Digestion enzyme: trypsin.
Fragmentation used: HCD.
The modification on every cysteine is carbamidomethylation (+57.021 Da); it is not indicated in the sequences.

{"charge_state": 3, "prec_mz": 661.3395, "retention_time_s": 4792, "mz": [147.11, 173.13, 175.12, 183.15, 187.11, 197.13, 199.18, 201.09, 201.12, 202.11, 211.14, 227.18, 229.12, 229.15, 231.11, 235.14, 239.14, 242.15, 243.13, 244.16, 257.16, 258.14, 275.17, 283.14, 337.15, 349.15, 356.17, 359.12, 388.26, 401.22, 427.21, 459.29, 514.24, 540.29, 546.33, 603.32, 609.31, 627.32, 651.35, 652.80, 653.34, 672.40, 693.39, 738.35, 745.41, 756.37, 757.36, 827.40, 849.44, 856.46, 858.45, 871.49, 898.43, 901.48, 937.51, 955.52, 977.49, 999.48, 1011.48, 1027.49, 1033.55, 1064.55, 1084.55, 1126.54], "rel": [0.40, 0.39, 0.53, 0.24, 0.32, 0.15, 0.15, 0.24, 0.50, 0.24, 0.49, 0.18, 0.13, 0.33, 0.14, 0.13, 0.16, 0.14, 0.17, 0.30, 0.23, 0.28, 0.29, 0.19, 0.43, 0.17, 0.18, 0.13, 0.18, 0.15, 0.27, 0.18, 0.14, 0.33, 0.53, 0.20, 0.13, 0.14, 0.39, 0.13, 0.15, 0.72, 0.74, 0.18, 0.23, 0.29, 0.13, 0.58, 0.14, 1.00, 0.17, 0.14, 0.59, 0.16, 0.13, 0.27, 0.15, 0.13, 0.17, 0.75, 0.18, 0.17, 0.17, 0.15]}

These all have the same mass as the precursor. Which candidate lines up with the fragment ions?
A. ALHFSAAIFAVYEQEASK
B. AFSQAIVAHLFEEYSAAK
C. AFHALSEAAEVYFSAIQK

Best fit: C
Matched fragment ions of the b and y series: 2 for A, 1 for B and 19 for C.

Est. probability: 0.99
Marked peaks: 856.46 y7, 1027.49 b10, 693.39 y6, 898.43 b9, 827.40 b8, 546.33 y5, 201.12 internal LS, 147.11 y1, 173.13 internal LS-CO, 540.29 b5, 756.37 b7, 275.17 y2, 258.14 y2-NH3, 955.52 y8, 427.21 b4, 201.09 internal EA, 257.16 y2-H2O, 388.26 y3, 459.29 y4, 738.35 b7-H2O, 356.17 b3, 1084.55 y9, 1126.54 b11, 627.32 b6, 514.24 b10++, 242.15 internal IQ, 937.51 y8-H2O, 229.12 internal EV, 609.31 b6-H2O